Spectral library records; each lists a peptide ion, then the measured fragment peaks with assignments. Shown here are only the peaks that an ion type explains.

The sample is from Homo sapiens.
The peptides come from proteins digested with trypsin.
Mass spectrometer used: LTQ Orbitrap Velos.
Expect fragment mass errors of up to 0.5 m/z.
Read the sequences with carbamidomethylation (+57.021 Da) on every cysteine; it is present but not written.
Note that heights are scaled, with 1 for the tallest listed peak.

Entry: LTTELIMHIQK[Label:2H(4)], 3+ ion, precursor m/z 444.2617
187.06|0.05 <a2>
215.05|0.08 <b2>
508.39|0.04 <y8++>
549.86|0.03 <y9-H2O++>
558.86|1.00 <y9++>
609.38|0.25 <y10++>
660.28|0.04 <y5>
661.29|0.02 <y5 isotope>
Probability correct: 0.99